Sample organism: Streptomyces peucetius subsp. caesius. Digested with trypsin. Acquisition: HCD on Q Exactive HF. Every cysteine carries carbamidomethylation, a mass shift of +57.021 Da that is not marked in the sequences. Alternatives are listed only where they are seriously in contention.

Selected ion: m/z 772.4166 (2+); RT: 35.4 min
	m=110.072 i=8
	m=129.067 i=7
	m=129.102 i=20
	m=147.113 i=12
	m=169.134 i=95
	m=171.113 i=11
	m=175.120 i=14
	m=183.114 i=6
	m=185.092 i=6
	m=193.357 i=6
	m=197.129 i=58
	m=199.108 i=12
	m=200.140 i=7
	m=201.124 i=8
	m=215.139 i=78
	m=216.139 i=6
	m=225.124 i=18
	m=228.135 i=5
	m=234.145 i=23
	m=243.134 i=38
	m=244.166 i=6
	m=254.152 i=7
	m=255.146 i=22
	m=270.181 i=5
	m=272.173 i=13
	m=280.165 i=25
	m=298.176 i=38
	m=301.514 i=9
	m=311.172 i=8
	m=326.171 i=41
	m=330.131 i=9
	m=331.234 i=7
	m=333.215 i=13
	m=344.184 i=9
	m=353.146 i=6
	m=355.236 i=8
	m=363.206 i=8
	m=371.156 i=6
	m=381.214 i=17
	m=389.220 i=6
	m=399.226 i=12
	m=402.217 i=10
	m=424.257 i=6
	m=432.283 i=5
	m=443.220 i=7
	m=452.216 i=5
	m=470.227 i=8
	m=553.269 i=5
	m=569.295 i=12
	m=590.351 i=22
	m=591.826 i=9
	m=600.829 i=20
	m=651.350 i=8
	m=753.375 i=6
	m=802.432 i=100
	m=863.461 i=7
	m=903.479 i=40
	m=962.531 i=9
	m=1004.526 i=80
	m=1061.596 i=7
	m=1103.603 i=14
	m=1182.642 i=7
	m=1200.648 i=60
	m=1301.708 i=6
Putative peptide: EITPVTTPDGTVVSK
ID confidence: secure, 99%
Mods: none
Elemental formula: C67H114N16O25
Theoretical neutral mass: 1542.8141 Da
Explained intensity: 78%
Bonds covered: 11 of 14
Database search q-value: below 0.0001
Measured neutral mass: 1542.819 Da
Residues the ladder does not order: E1-I2, P8-D9, G10-T11
Ions assigned:
  802.432 y8
  169.134 internal PV-CO
  1004.526 y10
  215.139 a2
  1200.648 y12
  197.129 internal PV
  326.171 b3-H2O
  903.479 y9
  243.134 b2
  298.176 internal TPV
  280.165 internal TPV-H2O
  234.145 y2
  590.351 y6
  129.102 y1-H2O
  600.829 y12++
  225.124 b2-H2O
  1103.603 y11
  333.215 y3
  147.113 y1
  199.108 internal TP
  569.295 internal PDGTVV
  399.226 internal TPVT
  171.113 internal TP-CO
  591.826 y12-H2O++
  344.184 b3
  651.350 y13++
  201.124 internal VT
  470.227 internal PDGTV
  1182.642 y12-H2O
  1301.708 y13
  183.114 internal VT-H2O
  371.156 internal TPDG
  432.283 y4